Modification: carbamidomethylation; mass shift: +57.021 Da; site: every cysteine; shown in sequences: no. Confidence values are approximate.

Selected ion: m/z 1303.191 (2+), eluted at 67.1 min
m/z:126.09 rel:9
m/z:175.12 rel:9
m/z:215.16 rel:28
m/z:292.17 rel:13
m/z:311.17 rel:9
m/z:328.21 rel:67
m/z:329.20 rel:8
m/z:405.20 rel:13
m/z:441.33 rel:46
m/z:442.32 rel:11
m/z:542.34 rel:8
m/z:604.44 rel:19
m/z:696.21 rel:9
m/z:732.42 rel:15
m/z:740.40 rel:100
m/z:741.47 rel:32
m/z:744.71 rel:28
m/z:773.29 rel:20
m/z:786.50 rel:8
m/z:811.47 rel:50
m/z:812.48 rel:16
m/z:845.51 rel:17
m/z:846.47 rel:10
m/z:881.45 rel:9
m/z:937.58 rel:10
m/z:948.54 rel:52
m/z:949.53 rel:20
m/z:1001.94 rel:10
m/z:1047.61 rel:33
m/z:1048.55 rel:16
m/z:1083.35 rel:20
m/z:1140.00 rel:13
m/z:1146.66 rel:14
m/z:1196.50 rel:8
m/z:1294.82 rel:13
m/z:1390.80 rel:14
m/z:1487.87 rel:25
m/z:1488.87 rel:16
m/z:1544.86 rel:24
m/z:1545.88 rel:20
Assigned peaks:
y1 175.12
y5 542.34
y7 740.40
y8 811.47
y9 948.54
y10 1047.61
y11 1146.66
y13 1390.80
y13^2 696.21
y14 1487.87
y14^2 744.71
y15 1544.86
y15^2 773.29
y17^2 881.45
y18^2 937.58
y20^2 1083.35
y22^2 1196.50
b2 215.16
b3 328.21
b4 441.33
b5 604.44
b6 732.42
b7 845.51
b3-NH3 311.17
b4 M+1 442.32
y7 M+1 741.47
y8 M+1 812.48
b7 M+1 846.47
y9 M+1 949.53
y10 M+1 1048.55
y14 M+1 1488.87
y15 M+1 1545.88
Best candidate: DVLLYQLSEGPPFVVHAPTGPVNR [0.99]
Modifications: none
Theoretical neutral mass: 2604.3700 Da
Share of listed intensity explained: 90%
Backbone bonds with an ion: 16 of 23
Source protein: Cytosol aminopeptidase domain-containing protein (A0A913X1F1)
Residues: 62-85
Measured neutral mass: 2604.367 Da
Order not shown by the fragments: D1-V2, S8-E9, P12-F13, P18-T19, G20-N23

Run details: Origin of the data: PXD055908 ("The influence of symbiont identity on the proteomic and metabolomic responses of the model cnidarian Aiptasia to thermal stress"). The analysed material came from Exaiptasia diaphana. Conditions of this sample: material: host tissue fraction (symbionts removed). The protein sample was treated with trypsin for digestion. MS2 spectra: HCD, acquired on Orbitrap Fusion Lumos. The fragment scans are low resolution (about ±0.5 m/z).